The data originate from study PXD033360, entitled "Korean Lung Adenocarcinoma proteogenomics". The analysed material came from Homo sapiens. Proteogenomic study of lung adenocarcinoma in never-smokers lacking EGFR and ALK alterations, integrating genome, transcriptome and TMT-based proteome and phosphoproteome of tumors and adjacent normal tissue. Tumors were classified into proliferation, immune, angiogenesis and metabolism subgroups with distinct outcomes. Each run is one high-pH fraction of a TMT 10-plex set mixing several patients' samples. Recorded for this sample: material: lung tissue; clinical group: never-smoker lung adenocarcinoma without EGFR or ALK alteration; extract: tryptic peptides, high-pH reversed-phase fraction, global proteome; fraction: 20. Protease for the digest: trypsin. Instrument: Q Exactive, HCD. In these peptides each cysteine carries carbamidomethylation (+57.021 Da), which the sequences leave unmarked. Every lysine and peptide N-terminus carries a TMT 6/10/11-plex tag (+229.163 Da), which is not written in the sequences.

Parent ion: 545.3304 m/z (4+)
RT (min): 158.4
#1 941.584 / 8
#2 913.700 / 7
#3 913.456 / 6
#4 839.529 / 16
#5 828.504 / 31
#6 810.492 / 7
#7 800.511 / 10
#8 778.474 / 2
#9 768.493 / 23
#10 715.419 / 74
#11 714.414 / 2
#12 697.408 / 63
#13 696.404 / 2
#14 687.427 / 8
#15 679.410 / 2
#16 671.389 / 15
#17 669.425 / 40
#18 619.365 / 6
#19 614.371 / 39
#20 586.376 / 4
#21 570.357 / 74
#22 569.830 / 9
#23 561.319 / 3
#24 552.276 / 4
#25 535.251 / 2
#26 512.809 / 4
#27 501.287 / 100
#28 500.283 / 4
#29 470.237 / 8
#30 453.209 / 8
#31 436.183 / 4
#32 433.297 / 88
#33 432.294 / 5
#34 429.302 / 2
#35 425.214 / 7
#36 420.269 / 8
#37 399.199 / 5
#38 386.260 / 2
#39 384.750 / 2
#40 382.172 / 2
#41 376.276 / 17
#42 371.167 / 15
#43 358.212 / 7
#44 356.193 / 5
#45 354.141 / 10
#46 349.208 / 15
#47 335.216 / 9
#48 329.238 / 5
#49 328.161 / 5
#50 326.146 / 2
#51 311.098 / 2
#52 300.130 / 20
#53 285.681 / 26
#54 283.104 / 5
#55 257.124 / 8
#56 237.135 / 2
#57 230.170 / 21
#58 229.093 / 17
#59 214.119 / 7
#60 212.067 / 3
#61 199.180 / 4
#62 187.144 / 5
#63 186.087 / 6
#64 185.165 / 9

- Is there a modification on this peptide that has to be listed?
  No.

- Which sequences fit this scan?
  VGDITILVNNAAVVHGK
Chance of being right: 99%

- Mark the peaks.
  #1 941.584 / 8 [b(7)]
#2 913.700 / 7 [unknown]
#3 913.456 / 6 [unknown]
#4 839.529 / 16 [y(6)]
#5 828.504 / 31 [b(6)]
#6 810.492 / 7 [b(6)-H2O]
#7 800.511 / 10 [a(6)]
#8 778.474 / 2 [unknown]
#9 768.493 / 23 [y(5)]
#10 715.419 / 74 [b(5)]
#11 714.414 / 2 [unknown]
#12 697.408 / 63 [b(5)-H2O]
#13 696.404 / 2 [unknown]
#14 687.427 / 8 [a(5)]
#15 679.410 / 2 [unknown]
#16 671.389 / 15 [unknown]
#17 669.425 / 40 [y(4)]
#18 619.365 / 6 [y(10)(2+)]
#19 614.371 / 39 [b(4)]
#20 586.376 / 4 [a(4)]
#21 570.357 / 74 [y(3)]
#22 569.830 / 9 [y(9)(2+)]
#23 561.319 / 3 [y(9)-NH3(2+)]
#24 552.276 / 4 [unknown]
#25 535.251 / 2 [unknown]
#26 512.809 / 4 [y(8)(2+)]
#27 501.287 / 100 [b(3)]
#28 500.283 / 4 [unknown]
#29 470.237 / 8 [unknown]
#30 453.209 / 8 [unknown]
#31 436.183 / 4 [unknown]
#32 433.297 / 88 [y(2)]
#33 432.294 / 5 [unknown]
#34 429.302 / 2 [unknown]
#35 425.214 / 7 [unknown]
#36 420.269 / 8 [y(6)(2+)]
#37 399.199 / 5 [internal-VNNA]
#38 386.260 / 2 [b(2)]
#39 384.750 / 2 [y(5)(2+)]
#40 382.172 / 2 [unknown]
#41 376.276 / 17 [y(1)]
#42 371.167 / 15 [internal-NNAA]
#43 358.212 / 7 [unknown]
#44 356.193 / 5 [internal-NAAV]
#45 354.141 / 10 [unknown]
#46 349.208 / 15 [unknown]
#47 335.216 / 9 [y(4)(2+)]
#48 329.238 / 5 [b(1)]
#49 328.161 / 5 [internal-VNN]
#50 326.146 / 2 [unknown]
#51 311.098 / 2 [unknown]
#52 300.130 / 20 [internal-NNA]
#53 285.681 / 26 [y(3)(2+)]
#54 283.104 / 5 [unknown]
#55 257.124 / 8 [internal-NAA]
#56 237.135 / 2 [internal-VH]
#57 230.170 / 21 [intact tag]
#58 229.093 / 17 [internal-NN]
#59 214.119 / 7 [internal-VN]
#60 212.067 / 3 [unknown]
#61 199.180 / 4 [unknown]
#62 187.144 / 5 [unknown]
#63 186.087 / 6 [internal-NA]
#64 185.165 / 9 [unknown]

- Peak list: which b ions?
  b1, b2, b3, b4, b5, b6 and b7.